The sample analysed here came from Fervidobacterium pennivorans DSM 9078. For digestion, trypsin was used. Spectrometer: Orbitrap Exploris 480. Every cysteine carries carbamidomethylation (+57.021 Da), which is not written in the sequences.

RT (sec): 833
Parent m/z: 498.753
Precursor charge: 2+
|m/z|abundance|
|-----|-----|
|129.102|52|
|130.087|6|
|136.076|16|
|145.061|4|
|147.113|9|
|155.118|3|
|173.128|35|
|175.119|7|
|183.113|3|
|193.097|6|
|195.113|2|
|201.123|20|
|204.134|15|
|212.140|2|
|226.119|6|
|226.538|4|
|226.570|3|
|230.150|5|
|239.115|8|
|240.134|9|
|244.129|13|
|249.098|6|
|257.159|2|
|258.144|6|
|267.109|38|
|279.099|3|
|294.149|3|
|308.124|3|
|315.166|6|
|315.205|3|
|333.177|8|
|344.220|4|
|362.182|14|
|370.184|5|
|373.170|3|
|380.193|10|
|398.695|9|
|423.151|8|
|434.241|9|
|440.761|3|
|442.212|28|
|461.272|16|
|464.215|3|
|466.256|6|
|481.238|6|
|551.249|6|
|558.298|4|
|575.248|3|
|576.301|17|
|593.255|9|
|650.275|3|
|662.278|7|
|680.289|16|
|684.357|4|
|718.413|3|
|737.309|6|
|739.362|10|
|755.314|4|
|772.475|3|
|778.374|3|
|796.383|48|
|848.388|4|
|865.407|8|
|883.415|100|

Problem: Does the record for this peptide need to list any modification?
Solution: None.

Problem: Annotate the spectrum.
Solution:
| m/z | ion |
|---|---|
| 147.113 | y1 |
| 204.134 | y2 |
| 333.177 | y3 |
| 461.272 | y4 |
| 576.301 | y5 |
| 739.362 | y6 |
| 370.184 | y6^2 |
| 796.383 | y7 |
| 398.695 | y7^2 |
| 883.415 | y8 |
| 442.212 | y8^2 |
| 201.123 | b2 |
| 258.144 | b3 |
| 129.102 | y1-H2O |
| 130.087 | y1-NH3 |
| 315.166 | y3-H2O |
| 778.374 | y7-H2O |
| 865.407 | y8-H2O |
| 183.113 | b2-H2O |
| 240.134 | b3-H2O |
| 173.128 | a2 |
| 230.150 | a3 |
| 145.061 | int. SG |
| 244.129 | int. DK |
| 279.099 | int. YD |
| 308.124 | int. SGY |
| 373.170 | int. DKE |
| 423.151 | int. SGYD |
| 464.215 | int. GYDK |
| 136.076 | immonium Y |

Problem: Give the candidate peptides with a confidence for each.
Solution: ISGYDKEGK
Probability: 0.99
Could also be: n/a

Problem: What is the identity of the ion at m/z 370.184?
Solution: mz=370.184; ion=y6^2; description=the last 6 residues (YDKEGK), charge 2+

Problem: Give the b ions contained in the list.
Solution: b2 and b3.

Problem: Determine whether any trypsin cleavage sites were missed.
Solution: 1, C-terminal to K6.